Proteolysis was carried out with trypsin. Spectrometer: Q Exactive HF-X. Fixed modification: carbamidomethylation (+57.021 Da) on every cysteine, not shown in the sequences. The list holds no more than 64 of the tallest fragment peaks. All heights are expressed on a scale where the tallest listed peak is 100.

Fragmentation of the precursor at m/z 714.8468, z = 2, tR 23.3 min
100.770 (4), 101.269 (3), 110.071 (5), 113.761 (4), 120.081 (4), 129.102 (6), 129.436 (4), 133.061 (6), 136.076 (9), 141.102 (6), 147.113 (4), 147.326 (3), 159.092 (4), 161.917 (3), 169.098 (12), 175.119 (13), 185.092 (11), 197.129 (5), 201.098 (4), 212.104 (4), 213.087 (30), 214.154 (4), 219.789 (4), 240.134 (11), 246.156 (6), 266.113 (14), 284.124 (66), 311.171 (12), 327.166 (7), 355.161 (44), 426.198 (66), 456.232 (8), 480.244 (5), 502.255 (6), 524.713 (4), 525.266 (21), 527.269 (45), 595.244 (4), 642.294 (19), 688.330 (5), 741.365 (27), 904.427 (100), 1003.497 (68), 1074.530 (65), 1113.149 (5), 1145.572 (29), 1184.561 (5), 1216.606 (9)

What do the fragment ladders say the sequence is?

Precursor neutral mass is 1427.679 Da (m/z 714.8468, charge state 2+).

y series from the C-terminal end, starting value H2O + H+ (19.018):
y1 175.119: +156.101 = R
y? 456.232: +281.113 = a gap, not read here
y? 527.269: +71.037 = A
y? 642.294: +115.025 = D
y? 741.365: +99.071 = V
y? 904.427: +163.062 = Y
y? 1003.497: +99.070 = V
y? 1074.530: +71.033 = A
y? 1145.572: +71.042 = A
y? 1216.606: +71.034 = A
How far from the last y ion to MH+? 212.08 = possibly D + P (order not shown)

Beginning at a proton (1.007), read the b ions from the N-terminus:
b2 213.087: +212.080 = possibly D + P (order not shown)
b3 284.124: +71.037 = A
b4 355.161: +71.037 = A
b5 426.198: +71.037 = A
b6 525.266: +99.068 = V
b7 688.330: +163.064 = Y

So far the sequence reads [212.080 Da]AAAVYVDA[281.113 Da]R, with masses in place of the unread parts.

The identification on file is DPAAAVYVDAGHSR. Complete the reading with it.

212.080: DP, 212.080 by calculation
281.113: GHS, 281.112 by calculation
The peptide's calculated mass is 1427.679 Da.

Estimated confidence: 99%
Assigned peaks:
| m/z | ion |
|---|---|
| 904.427 | y8 |
| 1003.497 | y9 |
| 426.198 | b5 |
| 284.124 | b3 |
| 1074.530 | y10 |
| 527.269 | y5 |
| 355.161 | b4 |
| 213.087 | b2 |
| 1145.572 | y11 |
| 741.365 | y7 |
| 525.266 | b6 |
| 642.294 | y6 |
| 266.113 | b3-18 |
| 175.119 | y1 |
| 311.171 | int. PAAA |
| 169.098 | int. PA |
| 240.134 | int. PAA |
| 185.092 | a2 |
| 136.076 | imm(Y) |
| 1216.606 | y12 |
| 456.232 | y4 |
| 327.166 | a4 |
| 141.102 | int. PA-28 |
| 502.255 | y9^2 |
| 688.330 | b7 |
| 110.071 | imm(H) |